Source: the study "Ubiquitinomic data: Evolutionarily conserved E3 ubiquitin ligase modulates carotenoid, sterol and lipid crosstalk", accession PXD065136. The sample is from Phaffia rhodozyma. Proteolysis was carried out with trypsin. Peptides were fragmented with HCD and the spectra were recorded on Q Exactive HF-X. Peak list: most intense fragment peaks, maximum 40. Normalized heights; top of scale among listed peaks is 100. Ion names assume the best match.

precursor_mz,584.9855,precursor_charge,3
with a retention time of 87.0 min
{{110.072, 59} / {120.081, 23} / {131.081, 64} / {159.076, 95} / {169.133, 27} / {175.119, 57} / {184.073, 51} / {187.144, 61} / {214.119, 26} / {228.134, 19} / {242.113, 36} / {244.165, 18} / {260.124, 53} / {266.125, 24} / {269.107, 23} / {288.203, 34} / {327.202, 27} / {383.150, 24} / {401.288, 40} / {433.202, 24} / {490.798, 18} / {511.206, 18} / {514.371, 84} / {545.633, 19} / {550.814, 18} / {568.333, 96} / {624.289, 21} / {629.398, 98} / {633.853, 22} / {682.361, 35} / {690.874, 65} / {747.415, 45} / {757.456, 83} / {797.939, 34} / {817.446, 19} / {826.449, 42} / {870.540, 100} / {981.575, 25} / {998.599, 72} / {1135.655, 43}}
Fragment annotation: y1 175.12; y2 288.20; y3 401.29; y4 514.37; y5 629.40; y6 757.46; y7 870.54; y8 998.60; y9 1135.66; y9(2+) 568.33; y10(2+) 633.85; y11(2+) 690.87; y12(2+) 747.42; y13(2+) 797.94; y14(2+) 826.45; b2 159.08; b3 260.12; y8-NH3 981.58; y8-H2O(2+) 490.80; y11-NH3(2+) 682.36; y14-H2O(2+) 817.45; b3-H2O 242.11; b8-H2O(2+) 433.20; a2 131.08; IN internal 228.13; HQ internal 266.13; MH internal 269.11; NMH internal 383.15; NMHQ internal 511.21; Imm-H 110.07
Peptide: TGTINMHQLQDLLLR
Confidence: very high, 99%
Modifications: none
Formula: C75H129N23O23S
Calculated monoisotopic mass: 1751.9352 Da
Precursor error: -0.3 ppm
Matched intensity: 83%
Organism: Phaffia rhodozyma
Order taken from the database: none